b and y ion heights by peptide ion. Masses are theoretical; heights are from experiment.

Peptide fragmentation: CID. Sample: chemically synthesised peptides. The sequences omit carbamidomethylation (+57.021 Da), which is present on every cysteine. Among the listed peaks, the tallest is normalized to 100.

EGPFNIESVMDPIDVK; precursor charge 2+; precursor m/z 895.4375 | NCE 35
284.124=1 b3
361.208=10 y3
431.193=1 b4
474.292=2 y4
502.260=1 y9(2+)
545.235=4 b5
571.345=95 y5
623.323=6 y11(2+)
658.320=13 b6
680.345=1 y12(2+)
686.372=59 y6
787.362=11 b7
802.405=37 y14(2+)
817.412=91 y7
830.916=5 y15(2+)
874.394=15 b8
916.481=23 y8
973.463=14 b9
1003.513=65 y9
1104.503=13 b10
1132.555=100 y10
1219.530=39 b11
1245.640=34 y11
1359.682=16 y12
1429.667=8 b13
1506.751=1 y13
1544.694=14 b14
1643.762=6 b15

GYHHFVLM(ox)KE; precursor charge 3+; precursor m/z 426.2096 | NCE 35
148.060=8 y1
212.099=4 y3(2+)
221.092=6 b2
248.109=7 b4(2+)
276.155=23 y2
318.175=5 y5(2+)
321.643=24 b5(2+)
358.151=11 b3
371.177=71 b6(2+)
391.709=19 y6(2+)
460.239=16 y7(2+)
495.210=21 b4
501.237=18 b8(2+)
528.768=100 y8(2+)
536.275=67 y4
565.284=26 b9(2+)
610.300=11 y9(2+)
635.343=32 y5
642.278=10 b5
741.347=8 b6
782.412=7 y6
854.431=4 b7
919.471=1 y7
1001.466=4 b8

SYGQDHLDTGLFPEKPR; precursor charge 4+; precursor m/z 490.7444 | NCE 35
175.119=1 y1
200.637=3 y3(2+)
209.459=1 y5(3+)
251.103=100 b2
258.482=1 y6(3+)
265.158=1 y4(2+)
272.172=2 y2
296.176=1 y7(3+)
308.124=5 b3
313.685=44 y5(2+)
315.184=2 y8(3+)
344.638=3 b6(2+)
348.866=2 y9(3+)
387.208=17 y10(3+)
387.219=17 y6(2+)
400.267=6 y3
401.180=5 b7(2+)
424.903=4 y11(3+)
436.183=4 b4
443.761=3 y7(2+)
458.693=6 b8(2+)
470.589=22 y12(3+)
472.272=20 y8(2+)
508.932=37 y13(3+)
509.217=37 b9(2+)
522.795=41 y9(2+)
529.309=5 y4
537.728=2 b10(2+)
551.210=4 b5
551.618=42 y14(3+)
563.602=2 b15(3+)
570.625=7 y15(3+)
580.309=18 y10(2+)
594.270=8 b11(2+)
626.362=50 y5
636.851=11 y11(2+)
688.269=2 b6
705.380=5 y12(2+)
716.331=1 b13(2+)
762.894=9 y13(2+)
773.430=3 y6
780.852=1 b14(2+)
801.353=1 b7
844.899=1 b15(2+)
855.434=1 y15(2+)
886.515=1 y7
916.380=1 b8
1074.449=1 b10
1187.533=1 b11
1334.601=1 b12

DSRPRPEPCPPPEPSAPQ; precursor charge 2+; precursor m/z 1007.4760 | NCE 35
315.166=1 y3
359.167=1 b3
402.198=1 y4
456.220=1 b4
499.251=3 y5
548.254=1 b9(2+)
612.321=1 b5
628.294=1 y6
645.306=1 b11(2+)
693.833=1 b12(2+)
709.374=1 b6
725.346=1 y7
758.354=16 b13(2+)
806.880=1 b14(2+)
822.399=3 y8
828.396=2 y15(2+)
838.417=6 b7
850.396=2 b15(2+)
885.915=5 b16(2+)
906.446=2 y16(2+)
919.452=13 y9
934.441=4 b17(2+)
935.469=1 b8
949.963=100 y17(2+)
1079.483=1 y10
1095.500=1 b9
1176.535=5 y11
1192.553=1 b10
1289.606=1 b11
1305.578=1 y12
1386.658=1 b12
1402.631=1 y13
1515.701=3 b13
1558.732=1 y14
1655.785=3 y15
1699.786=1 b15
1770.823=1 b16
1867.876=1 b17

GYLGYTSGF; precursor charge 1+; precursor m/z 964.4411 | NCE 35
310.140=3 y3
334.176=2 b3
391.198=8 b4
411.187=11 y4
554.261=39 b5
574.251=17 y5
631.272=27 y6
655.309=50 b6
742.341=44 b7
744.356=69 y7
799.362=100 b8
907.420=2 y8

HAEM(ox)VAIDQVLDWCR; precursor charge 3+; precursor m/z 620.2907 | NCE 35
175.119=1 y1
209.103=1 b2
243.094=1 b4(2+)
261.118=1 y3(2+)
292.628=1 b5(2+)
328.147=6 b6(2+)
335.150=15 y2
338.146=1 b3
375.174=5 y5(2+)
384.689=6 b7(2+)
424.708=3 y6(2+)
442.203=5 b8(2+)
485.181=2 b4
488.737=3 y7(2+)
506.232=17 b9(2+)
521.229=23 y3
546.251=11 y8(2+)
555.766=100 b10(2+)
584.250=11 b5
602.793=14 y9(2+)
612.308=12 b11(2+)
636.256=51 y4
638.311=5 y10(2+)
655.287=13 b6
669.822=15 b12(2+)
749.340=75 y5
761.363=1 y12(2+)
762.861=25 b13(2+)
768.371=22 b7
825.884=1 y13(2+)
842.877=24 b14(2+)
848.408=9 y6
861.403=1 y14(2+)
883.398=4 b8
976.467=2 y7
1011.456=13 b9
1091.494=3 y8
1110.525=6 b10
1204.578=1 y9
1223.609=1 b11
1275.615=1 y10
1338.636=1 b12
1524.715=1 b13

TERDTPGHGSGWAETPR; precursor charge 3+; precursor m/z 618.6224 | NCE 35
175.119=1 y1
187.113=1 y3(2+)
194.103=1 b3(2+)
231.098=2 b2
272.172=10 y2
287.153=1 y5(2+)
302.140=1 b5(2+)
350.667=1 b6(2+)
373.219=29 y3
379.177=2 b7(2+)
380.193=1 y6(2+)
387.199=5 b3
408.704=2 y7(2+)
447.707=78 b8(2+)
452.220=1 y8(2+)
476.218=47 b9(2+)
502.226=75 b4
502.262=75 y4
519.734=42 b10(2+)
548.244=36 b11(2+)
549.260=32 y10(2+)
573.299=72 y5
577.771=7 y11(2+)
603.273=43 b5
626.297=8 y12(2+)
641.284=30 b12(2+)
676.803=77 b13(2+)
676.821=77 y13(2+)
700.326=2 b6
734.334=5 y14(2+)
741.324=45 b14(2+)
757.348=64 b7
759.378=41 y6
791.848=13 b15(2+)
816.400=54 y7
840.374=3 b16(2+)
876.906=4 y16(2+)
894.406=16 b8
903.432=42 y8
951.428=2 b9
960.453=100 y9
1038.460=2 b10
1095.481=2 b11
1097.512=2 y10
1154.534=2 y11
1251.587=1 y12
1352.598=1 b13
1352.634=1 y13

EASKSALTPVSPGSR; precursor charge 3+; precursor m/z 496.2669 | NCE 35
175.119=1 y1
201.087=1 b2
252.127=3 b5(2+)
252.132=3 y5(2+)
262.151=1 y2
287.645=1 b6(2+)
288.119=1 b3
319.172=2 y3
344.187=1 b7(2+)
350.193=100 y7(2+)
394.711=7 b8(2+)
400.717=7 y8(2+)
416.214=13 b4
416.225=13 y4
443.237=2 b9(2+)
457.259=1 y9(2+)
503.246=15 b5
503.257=15 y5
536.288=3 b11(2+)
536.293=3 y11(2+)
574.283=1 b6
600.341=1 y12(2+)
602.326=4 y6
613.325=1 b13(2+)
643.857=1 y13(2+)
656.841=1 b14(2+)
679.375=1 y14(2+)
687.367=2 b7
699.378=22 y7
788.415=16 b8
800.426=1 y8
913.510=1 y9
984.536=1 b10
984.547=1 y10
1071.568=1 b11
1071.579=1 y11

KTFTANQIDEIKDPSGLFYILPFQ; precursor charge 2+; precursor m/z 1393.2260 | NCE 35
391.198=4 y3
478.266=1 b4
504.282=12 y4
549.303=3 b5
617.366=4 y5
663.346=5 b6
695.372=1 b12(2+)
752.886=1 b13(2+)
780.429=10 y6
791.405=6 b7
801.412=1 b14(2+)
819.451=1 y14(2+)
844.928=1 b15(2+)
873.439=7 b16(2+)
883.972=1 y15(2+)
904.489=19 b8
927.497=3 y7
929.981=3 b17(2+)
998.027=1 y17(2+)
1003.515=11 b18(2+)
1019.516=39 b9
1040.582=1 y8
1085.047=10 b19(2+)
1097.603=2 y9
1119.078=4 y19(2+)
1148.558=21 b10
1154.597=1 y20(2+)
1184.635=22 y10
1205.120=1 y21(2+)
1246.657=16 b22(2+)
1261.642=65 b11
1278.655=2 y22(2+)
1281.688=49 y11
1329.178=4 y23(2+)
1389.737=1 b12
1396.715=1 y12
1504.764=100 b13
1524.810=26 y13
1601.817=3 b14
1637.894=11 y14
1688.849=6 b15
1745.870=4 b16
1766.936=16 y15
1858.954=13 b17
1881.963=11 y16
1995.047=4 y17

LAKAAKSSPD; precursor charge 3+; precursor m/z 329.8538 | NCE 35
134.045=25 y1
157.115=8 b3(2+)
185.128=10 b2
192.634=1 b4(2+)
228.152=4 b5(2+)
231.098=20 y2
267.132=1 y5(2+)
292.200=6 b6(2+)
313.223=4 b3
318.130=48 y3
335.716=3 b7(2+)
379.232=34 b8(2+)
384.261=4 b4
402.217=22 y8(2+)
427.758=69 b9(2+)
437.735=100 y9(2+)
455.298=11 b5
533.257=4 y5
583.393=1 b6
604.294=1 y6
670.425=4 b7
675.331=2 y7
757.457=1 b8

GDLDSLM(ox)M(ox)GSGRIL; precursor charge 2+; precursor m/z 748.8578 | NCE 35
245.186=4 y2
286.140=2 b3
375.202=1 y7(2+)
401.167=13 b4
401.287=13 y3
448.720=1 y8(2+)
458.309=18 y4
488.199=5 b5
505.262=3 y9(2+)
545.341=8 y5
548.778=4 y10(2+)
601.283=10 b6
602.362=20 y6
606.292=8 y11(2+)
626.768=100 b12(2+)
662.834=17 y12(2+)
683.310=72 b13(2+)
720.347=16 y13(2+)
748.318=1 b7
749.397=1 y7
895.354=8 b8
896.433=28 y8
952.375=5 b9
1009.517=8 y9
1039.407=10 b10
1096.429=21 b11
1096.549=21 y10
1211.576=4 y11
1252.530=18 b12
1324.660=1 y12
1365.614=1 b13
1439.687=1 y13

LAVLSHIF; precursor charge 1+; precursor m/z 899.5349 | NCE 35
279.170=1 y2
284.197=1 b3
397.281=1 b4
416.229=5 y3
484.313=1 b5
503.261=5 y4
616.345=4 y5
621.372=32 b6
715.414=4 y6
734.456=100 b7
786.451=1 y7

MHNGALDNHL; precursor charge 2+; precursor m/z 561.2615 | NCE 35
256.108=1 b5(2+)
269.107=82 b2
269.161=82 y2
306.161=1 y5(2+)
383.150=35 b3
383.204=35 y3
440.171=5 b4
495.714=69 b9(2+)
495.741=69 y9(2+)
498.231=9 y4
511.208=8 b5
611.315=11 y5
624.292=7 b6
682.352=6 y6
739.319=47 b7
739.373=47 y7
853.362=100 b8
853.416=100 y8
990.421=4 b9
990.475=4 y9

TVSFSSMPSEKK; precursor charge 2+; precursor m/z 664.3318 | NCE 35
201.123=5 b2
275.208=9 y2
288.155=5 b3
360.191=1 y6(2+)
404.250=1 y3
435.224=1 b4
447.223=4 y8(2+)
491.282=3 y4
520.758=5 y9(2+)
522.256=3 b5
564.274=100 y10(2+)
588.335=40 y5
591.279=2 b11(2+)
609.288=1 b6
613.808=5 y11(2+)
719.376=9 y6
740.328=2 b7
806.408=24 y7
837.381=1 b8
893.440=31 y8
924.413=1 b9
1040.508=14 y9
1053.456=4 b10
1127.540=49 y10
1181.551=2 b11
1226.609=1 y11